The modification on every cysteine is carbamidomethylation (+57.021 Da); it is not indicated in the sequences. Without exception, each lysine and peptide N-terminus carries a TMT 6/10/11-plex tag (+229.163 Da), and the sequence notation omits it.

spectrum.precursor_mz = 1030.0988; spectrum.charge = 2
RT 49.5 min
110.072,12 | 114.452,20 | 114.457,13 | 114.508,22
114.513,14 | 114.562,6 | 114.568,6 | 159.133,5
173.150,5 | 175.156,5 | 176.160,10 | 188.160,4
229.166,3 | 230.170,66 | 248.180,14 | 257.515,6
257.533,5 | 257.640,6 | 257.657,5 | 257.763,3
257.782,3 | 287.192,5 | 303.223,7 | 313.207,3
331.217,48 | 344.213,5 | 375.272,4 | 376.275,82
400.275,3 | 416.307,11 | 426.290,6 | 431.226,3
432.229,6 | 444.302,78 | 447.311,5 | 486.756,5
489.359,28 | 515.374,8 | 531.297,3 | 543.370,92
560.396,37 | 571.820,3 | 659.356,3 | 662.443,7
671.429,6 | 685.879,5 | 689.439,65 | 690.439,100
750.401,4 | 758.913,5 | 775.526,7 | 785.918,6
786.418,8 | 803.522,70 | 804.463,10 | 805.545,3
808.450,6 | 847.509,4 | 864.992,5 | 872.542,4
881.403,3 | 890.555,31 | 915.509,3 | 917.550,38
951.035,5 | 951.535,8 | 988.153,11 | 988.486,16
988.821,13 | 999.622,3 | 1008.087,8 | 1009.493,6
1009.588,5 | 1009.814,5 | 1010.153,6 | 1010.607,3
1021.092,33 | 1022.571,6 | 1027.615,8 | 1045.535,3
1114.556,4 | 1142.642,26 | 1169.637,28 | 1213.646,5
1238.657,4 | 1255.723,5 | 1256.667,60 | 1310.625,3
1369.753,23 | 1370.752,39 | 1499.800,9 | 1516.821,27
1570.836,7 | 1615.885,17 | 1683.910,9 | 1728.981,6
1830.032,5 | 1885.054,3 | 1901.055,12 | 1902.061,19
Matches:
* TIVFISHDLDEALK: secure, 99%
Modified residues: only the fixed ones
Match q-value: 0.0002
From protein: Glycine betaine/L-proline ABC transporter ATP-binding protein (DQK91_00750, A0A6P1ZPP9)
Neutral mass: 2058.183 Da
Stretches of unproven order: none
Annotated peaks: 110.072 is Imm-H, 230.170 is cleaved tag, 303.223 is a1, 331.217 is b1, 376.275 is y1, 416.307 is a2, 426.290 is b2-18, 444.302 is b2, 489.359 is y2, 515.374 is a3, 543.370 is b3, 560.396 is y3, 571.820 is b8(2+), 662.443 is a4, 671.429 is y4-18, 685.879 is b10(2+), 689.439 is y4, 690.439 is b4, 750.401 is b11(2+), 758.913 is y11(2+), 775.526 is a5, 785.918 is b12(2+), 786.418 is b12(2+) isotope, 803.522 is b5, 804.463 is y5, 808.450 is y12(2+), 864.992 is y13(2+), 872.542 is b6-18, 890.555 is b6, 917.550 is y6, 999.622 is a7, 1021.092 is parent-18(2+), 1027.615 is b7, 1142.642 is b8, 1169.637 is y8, 1238.657 is y9-18, 1255.723 is b9, 1256.667 is y9, 1369.753 is y10, 1370.752 is b10, 1499.800 is b11, 1516.821 is y11, 1570.836 is b12, 1615.885 is y12, 1683.910 is b13, 1728.981 is y13

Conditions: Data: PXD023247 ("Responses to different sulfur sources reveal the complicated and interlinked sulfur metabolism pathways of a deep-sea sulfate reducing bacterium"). In terms of species, the sample is from Oceanidesulfovibrio marinus. Sample details: run type: fraction series; strain: CS1; material: cells. Proteolytic enzyme: trypsin. Spectra were recorded on Q Exactive Plus using HCD fragmentation.